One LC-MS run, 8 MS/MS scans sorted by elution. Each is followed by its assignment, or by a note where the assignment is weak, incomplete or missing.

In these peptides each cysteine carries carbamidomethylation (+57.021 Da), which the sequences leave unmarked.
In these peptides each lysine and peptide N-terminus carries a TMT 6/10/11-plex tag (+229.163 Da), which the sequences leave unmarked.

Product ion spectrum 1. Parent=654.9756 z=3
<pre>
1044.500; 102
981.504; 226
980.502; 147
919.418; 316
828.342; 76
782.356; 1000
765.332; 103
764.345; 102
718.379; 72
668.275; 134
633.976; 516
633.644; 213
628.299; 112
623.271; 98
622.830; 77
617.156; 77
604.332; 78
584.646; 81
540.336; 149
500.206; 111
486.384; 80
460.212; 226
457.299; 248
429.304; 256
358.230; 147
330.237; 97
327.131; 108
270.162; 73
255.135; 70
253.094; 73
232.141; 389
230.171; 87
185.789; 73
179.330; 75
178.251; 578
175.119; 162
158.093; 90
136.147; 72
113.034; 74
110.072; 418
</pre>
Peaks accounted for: 175.119 = y1 +R, 232.141 = y2 +G, 782.356 = y8, 919.418 = y9 +H, 460.212 = y9^2, 623.271 = y12^2 +PND, 358.230 = b2 +GA, 457.299 = b3 +V, 604.332 = b4 +M(+15.99), 718.379 = b5 +N, 1044.500 = b8 +PND, 158.093 = y1-NH3, 668.275 = y7-NH3, 764.345 = y8-H2O, 765.332 = y8-NH3, 540.336 = b4-CH4SO, 980.502 = b8-CH4SO, 330.237 = a2, 429.304 = a3, 633.644 = prec-CH4SO^3, 253.094 = int(DH), 327.131 = int(PND), 110.072 = immonium H, 230.171 = tag ion
Likeliest peptide: GAVM(+15.99)NPNDHPH(+15.99)GGGEGR
How sure: 45%
Other contenders: GAVM(+15.99)NPNDHP(+15.99)HGGGEGR (prob. 25%)

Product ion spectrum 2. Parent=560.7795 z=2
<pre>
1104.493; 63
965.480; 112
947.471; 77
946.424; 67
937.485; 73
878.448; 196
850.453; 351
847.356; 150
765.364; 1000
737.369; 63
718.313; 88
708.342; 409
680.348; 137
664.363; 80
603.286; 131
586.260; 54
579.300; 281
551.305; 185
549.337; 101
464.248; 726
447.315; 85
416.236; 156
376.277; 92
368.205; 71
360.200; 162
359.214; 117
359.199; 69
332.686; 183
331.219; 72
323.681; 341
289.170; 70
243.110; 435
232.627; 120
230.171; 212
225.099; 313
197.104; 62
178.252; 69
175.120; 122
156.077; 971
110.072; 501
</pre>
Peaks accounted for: 156.077 = y1 +H, 243.110 = y2 +S, 359.214 = b1 +E, 416.236 = b2 +G, 579.300 = b3 +Y, 708.342 = b4 +E, 765.364 = b5 +G, 878.448 = b6 +I, 965.480 = b7 +S, 225.099 = y2-H2O, 947.471 = b7-H2O, 331.219 = a1, 551.305 = a3, 680.348 = a4, 737.369 = a5, 850.453 = a6, 937.485 = a7, 110.072 = immonium H, 230.171 = tag ion
Likeliest peptide: EGYEGISH
How sure: 99%
Other contenders: none close
Calculated monoisotopic mass: 1119.5399 Da
Backbone bonds with an ion: 7 of 7
Cleavage: one end was not made by the enzyme
Order not shown by the fragments: none

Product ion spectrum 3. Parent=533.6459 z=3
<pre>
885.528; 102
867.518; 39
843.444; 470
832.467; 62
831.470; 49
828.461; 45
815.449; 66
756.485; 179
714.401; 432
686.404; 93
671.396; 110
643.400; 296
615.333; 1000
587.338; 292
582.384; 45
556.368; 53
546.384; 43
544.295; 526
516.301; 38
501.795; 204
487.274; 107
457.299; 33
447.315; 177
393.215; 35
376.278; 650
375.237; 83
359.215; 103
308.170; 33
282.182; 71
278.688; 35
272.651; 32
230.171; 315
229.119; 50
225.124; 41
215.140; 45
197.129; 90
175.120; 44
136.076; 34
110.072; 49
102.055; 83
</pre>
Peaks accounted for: 376.278 = y1 +K, 447.315 = y2 +A, 546.384 = y3 +V, 643.400 = y4 +N(-17.03), 756.485 = y5 +I, 885.528 = y6 +E, 359.215 = b1 +E, 487.274 = b2 +Q, 544.295 = b3 +G, 615.333 = b4 +A, 714.401 = b5 +V, 843.444 = b6 +E, 867.518 = y6-H2O, 516.301 = a3, 587.338 = a4, 686.404 = a5, 815.449 = a6, 229.119 = int(VE), 102.055 = immonium E, 230.171 = tag ion
Likeliest peptide: EQGAVEIN(-17.03)VAK
How sure: 75%
Other contenders: none close

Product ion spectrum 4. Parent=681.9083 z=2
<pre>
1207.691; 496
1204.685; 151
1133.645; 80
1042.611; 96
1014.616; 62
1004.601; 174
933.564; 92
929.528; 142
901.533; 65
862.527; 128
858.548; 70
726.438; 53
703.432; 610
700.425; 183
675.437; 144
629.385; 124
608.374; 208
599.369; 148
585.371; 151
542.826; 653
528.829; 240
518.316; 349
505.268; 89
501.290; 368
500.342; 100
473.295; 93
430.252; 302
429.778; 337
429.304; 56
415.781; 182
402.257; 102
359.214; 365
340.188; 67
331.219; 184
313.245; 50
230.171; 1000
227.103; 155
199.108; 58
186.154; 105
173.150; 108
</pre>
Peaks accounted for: 505.268 = y4, 862.527 = y5 +K, 933.564 = y6 +A, 1004.601 = y7 +A, 359.214 = b1 +E, 430.252 = b2 +A, 501.290 = b3 +A, 858.548 = b4 +K, 429.778 = b4^2, 542.826 = b6^2 +PE, 599.369 = b7^2 +L, 331.219 = a1, 402.257 = a2, 473.295 = a3, 340.188 = int(PEL), 500.342 = int(AAK), 230.171 = tag ion
Likeliest peptide: EAAKPELF
How sure: 99%
Other contenders: none close
Calculated monoisotopic mass: 1361.7960 Da
Backbone bonds with an ion: 6 of 7
Cleavage: one end was not made by the enzyme
Order not shown by the fragments: P5-E6

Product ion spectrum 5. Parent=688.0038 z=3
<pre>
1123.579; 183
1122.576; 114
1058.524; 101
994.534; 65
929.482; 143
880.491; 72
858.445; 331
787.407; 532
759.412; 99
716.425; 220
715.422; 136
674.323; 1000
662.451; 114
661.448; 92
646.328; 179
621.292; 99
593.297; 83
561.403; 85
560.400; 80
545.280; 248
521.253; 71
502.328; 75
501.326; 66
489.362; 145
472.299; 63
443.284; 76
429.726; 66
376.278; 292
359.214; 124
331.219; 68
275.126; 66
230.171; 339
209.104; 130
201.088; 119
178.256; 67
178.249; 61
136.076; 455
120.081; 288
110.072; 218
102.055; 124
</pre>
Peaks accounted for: 521.253 = y4, 359.214 = b1 +E, 545.280 = b3 +GE, 674.323 = b4 +E, 787.407 = b5 +L, 858.445 = b6 +A, 929.482 = b7 +A, 1058.524 = b8 +E, 331.219 = a1, 646.328 = a4, 759.412 = a5, 201.088 = int(AE), 209.104 = int(AH), 275.126 = int(HH), 102.055 = immonium E, 110.072 = immonium H, 120.081 = immonium F, 230.171 = tag ion
Likeliest peptide: EGEELAAEAFGAHHAFF
How sure: 99%
Other contenders: none close
Calculated monoisotopic mass: 2060.9795 Da
Backbone bonds with an ion: 8 of 16
Cleavage: one end was not made by the enzyme
Order not shown by the fragments: G2-E3, A9-H13, H14-F17

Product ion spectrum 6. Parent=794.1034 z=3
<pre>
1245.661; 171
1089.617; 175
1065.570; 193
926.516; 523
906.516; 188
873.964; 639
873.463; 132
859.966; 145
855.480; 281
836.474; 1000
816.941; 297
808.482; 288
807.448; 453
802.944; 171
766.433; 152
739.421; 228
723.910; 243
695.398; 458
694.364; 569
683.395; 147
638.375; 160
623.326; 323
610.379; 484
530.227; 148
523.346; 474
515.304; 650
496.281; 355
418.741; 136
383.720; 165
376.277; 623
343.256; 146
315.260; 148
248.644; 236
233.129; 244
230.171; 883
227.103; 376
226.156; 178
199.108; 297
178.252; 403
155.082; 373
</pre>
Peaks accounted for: 376.277 = y1 +K, 638.375 = y3 +M(+31.99)V, 695.398 = y4 +G, 808.482 = y5 +L, 515.304 = b3 +VAD, 683.395 = b5 +PA, 855.480 = b7 +TA, 926.516 = b8 +A, 766.433 = b6-H2O, 230.171 = tag ion
Likeliest peptide: VADPATAAPYGETVLGM(+31.99)VK
How sure: 40%
Other contenders: none close

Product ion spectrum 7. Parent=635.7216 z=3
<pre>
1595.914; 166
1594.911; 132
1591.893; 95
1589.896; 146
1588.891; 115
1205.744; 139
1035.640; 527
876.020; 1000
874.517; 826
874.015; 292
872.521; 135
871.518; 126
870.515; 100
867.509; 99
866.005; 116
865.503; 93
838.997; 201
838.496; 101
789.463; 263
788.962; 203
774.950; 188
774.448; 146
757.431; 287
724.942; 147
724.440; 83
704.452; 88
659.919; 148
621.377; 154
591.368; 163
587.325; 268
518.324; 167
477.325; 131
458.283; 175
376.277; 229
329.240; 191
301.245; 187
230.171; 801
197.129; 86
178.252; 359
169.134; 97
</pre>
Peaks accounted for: -
Likeliest peptide: no reliable match

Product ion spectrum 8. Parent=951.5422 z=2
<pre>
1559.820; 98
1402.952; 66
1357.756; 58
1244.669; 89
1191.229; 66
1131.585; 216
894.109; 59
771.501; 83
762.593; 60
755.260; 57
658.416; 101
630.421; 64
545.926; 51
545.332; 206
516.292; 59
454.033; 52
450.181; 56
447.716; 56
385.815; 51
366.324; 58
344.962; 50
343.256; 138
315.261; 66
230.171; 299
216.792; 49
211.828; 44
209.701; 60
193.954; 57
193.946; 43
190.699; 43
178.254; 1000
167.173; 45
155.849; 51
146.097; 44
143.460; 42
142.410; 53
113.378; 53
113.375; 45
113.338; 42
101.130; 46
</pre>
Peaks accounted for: 516.292 = y4, 1131.585 = y9, 1244.669 = y10 +L, 1357.756 = y11 +I, 1559.820 = y12 +W(+15.99), 343.256 = b1 +I, 545.332 = b2 +W(+15.99), 658.416 = b3 +I, 771.501 = b4 +L, 315.261 = a1, 630.421 = a3, 230.171 = tag ion
Likeliest peptide: IW(+15.99)ILPEFIEQVNR
How sure: 40%
Other contenders: none close

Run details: Sample organism: Desulfitobacterium hafniense DCB-2. Sample details: strain: DCB-2; material: cells; extract: OFF-Gel peptide fraction; fraction: 02. Cleavage enzyme: trypsin. Instrument: Orbitrap Fusion Lumos, HCD.